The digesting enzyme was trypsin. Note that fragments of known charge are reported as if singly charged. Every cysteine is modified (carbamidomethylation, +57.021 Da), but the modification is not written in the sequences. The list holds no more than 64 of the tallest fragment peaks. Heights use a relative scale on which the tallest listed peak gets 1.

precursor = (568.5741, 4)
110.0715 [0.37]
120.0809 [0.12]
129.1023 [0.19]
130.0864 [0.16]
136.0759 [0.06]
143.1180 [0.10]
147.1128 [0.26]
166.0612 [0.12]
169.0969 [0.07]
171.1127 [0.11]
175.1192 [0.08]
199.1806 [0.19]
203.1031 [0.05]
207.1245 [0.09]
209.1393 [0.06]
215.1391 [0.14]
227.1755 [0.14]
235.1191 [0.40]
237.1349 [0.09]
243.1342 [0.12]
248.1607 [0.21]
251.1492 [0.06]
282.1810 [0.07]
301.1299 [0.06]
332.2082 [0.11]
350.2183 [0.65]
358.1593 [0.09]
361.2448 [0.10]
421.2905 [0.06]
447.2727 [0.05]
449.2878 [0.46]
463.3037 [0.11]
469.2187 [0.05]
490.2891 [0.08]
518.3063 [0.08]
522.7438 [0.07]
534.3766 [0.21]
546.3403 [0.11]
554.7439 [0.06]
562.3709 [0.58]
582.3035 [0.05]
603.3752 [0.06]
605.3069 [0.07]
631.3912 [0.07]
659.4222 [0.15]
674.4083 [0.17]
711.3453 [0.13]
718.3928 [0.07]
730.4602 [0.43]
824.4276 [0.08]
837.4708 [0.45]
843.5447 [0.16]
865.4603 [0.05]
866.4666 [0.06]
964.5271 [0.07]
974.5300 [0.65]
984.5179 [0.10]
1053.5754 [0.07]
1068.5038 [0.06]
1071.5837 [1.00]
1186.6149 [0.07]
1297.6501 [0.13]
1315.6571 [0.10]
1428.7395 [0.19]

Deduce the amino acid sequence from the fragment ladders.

Since the precursor at m/z 568.5741 has charge 4+, its neutral mass is 2270.267 Da.

y series | from C-terminus | start H2O + H+ (19.018):
y1 147.1128: +128.0950 = K
y2 248.1607: +101.0479 = T
y3 361.2448: +113.0841 = L/I
y4 490.2891: +129.0443 = E
y5 603.3752: +113.0861 = L/I
y6 674.4083: +71.0331 = A
y7 837.4708: +163.0625 = Y
y8 974.5300: +137.0592 = H
y9 1071.5837: +97.0537 = P
y10 1186.6149: +115.0312 = D
y11 1315.6571: +129.0422 = E
y12 1428.7395: +113.0824 = L/I
Step from the last y ion to MH+: 842.54 = an unread stretch

b ladder from the N-terminus, baseline proton = 1.007:
b 350.2183: +349.2110 = an unread stretch
b 449.2878: +99.0695 = V
b 562.3709: +113.0831 = L/I
b 659.4222: +97.0513 = P
b 730.4602: +71.0380 = A
b 843.5447: +113.0845 = L/I

Reading, N- to C-terminus: (349.2110 Da)VLPALLEDPHYALELTK (unresolved stretches are given as masses). Read L as L or I.

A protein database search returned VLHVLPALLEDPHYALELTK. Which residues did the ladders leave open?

Gap 349.2110 -> VLH (349.211)
Whole peptide: calculated 2270.267 Da, measured 2270.267.

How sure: 99%
Explained peaks:
immonium H 110.0715
y1-H2O 129.1023
y1-NH3 130.0864
immonium Y 136.0759
y1 147.1128
int(PA) 169.0969
int(LL-CO) 199.1806
int(PH-CO) 207.1245
int(LT) 215.1391
int(LL) 227.1755
int(PH) 235.1191
y4-NH3^2 237.1349
int(LE) 243.1342
y2 248.1607
int(LH) 251.1492
int(LPA) 282.1810
int(HY) 301.1299
b3-H2O 332.2082
b3 350.2183
int(LED) 358.1593
y3 361.2448
a4 421.2905
int(HVLP) 447.2727
b4 449.2878
int(LHVL) 463.3037
int(PHYA) 469.2187
y4 490.2891
a5 534.3766
b5 562.3709
int(PHYAL) 582.3035
y5 603.3752
b6 659.4222
y6 674.4083
int(PHYALE) 711.3453
b7 730.4602
y7 837.4708
b8 843.5447
y8 974.5300
y9-H2O 1053.5754
y9 1071.5837
y10 1186.6149
y11-H2O 1297.6501
y11 1315.6571
y12 1428.7395